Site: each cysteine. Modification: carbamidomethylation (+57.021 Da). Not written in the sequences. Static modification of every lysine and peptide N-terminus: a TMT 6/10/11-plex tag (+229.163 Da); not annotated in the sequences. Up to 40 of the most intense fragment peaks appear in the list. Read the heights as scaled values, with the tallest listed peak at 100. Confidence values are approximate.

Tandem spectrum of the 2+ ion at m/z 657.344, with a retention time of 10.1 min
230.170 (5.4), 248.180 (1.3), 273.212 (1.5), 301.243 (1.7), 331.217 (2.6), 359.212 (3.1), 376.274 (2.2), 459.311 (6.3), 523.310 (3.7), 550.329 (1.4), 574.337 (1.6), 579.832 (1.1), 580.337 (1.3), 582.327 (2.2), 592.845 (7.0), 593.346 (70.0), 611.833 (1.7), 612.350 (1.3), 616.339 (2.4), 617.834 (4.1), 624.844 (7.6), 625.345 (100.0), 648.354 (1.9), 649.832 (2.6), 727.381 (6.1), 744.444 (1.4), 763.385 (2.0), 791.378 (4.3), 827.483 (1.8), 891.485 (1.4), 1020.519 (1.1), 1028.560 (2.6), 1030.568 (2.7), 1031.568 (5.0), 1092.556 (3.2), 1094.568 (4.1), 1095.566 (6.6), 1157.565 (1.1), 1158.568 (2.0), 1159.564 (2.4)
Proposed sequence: EM[+15.9949]AVDM[+15.9949]K (probable)
Modifications: oxidation on M2 and oxidation on M6 | Elemental formula: C49[13C]8H98N10[15N]2O18S2 | Calculated mass: 1312.6773 Da | Intensity explained: 50% | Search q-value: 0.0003 | Protein: Putative woronin body protein (CTHT_0014000, G0S1L2) | Species: Chaetomium thermophilum | Measured neutral mass: 1312.673 Da | Order taken from the database: M2-D5
Peaks accounted for:
tag ion: 230.17
a1: 331.22
b1: 359.21
y1: 376.27
y2-CH4SO: 459.31
y2: 523.31
y3-CH4SO: 574.34
precursor-CH4SO²⁺: 625.35
precursor-H2O²⁺: 648.35
b5-CH4SO: 727.38
y5-CH4SO: 744.44
a5: 763.39
b5: 791.38
y6-CH4SO: 891.49

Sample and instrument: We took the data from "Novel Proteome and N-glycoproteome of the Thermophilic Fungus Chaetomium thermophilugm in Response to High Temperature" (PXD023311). Sample organism: Thermochaetoides thermophila. Cleaved with trypsin. The instrument in this experiment was Q Exactive Plus; ions were fragmented by HCD.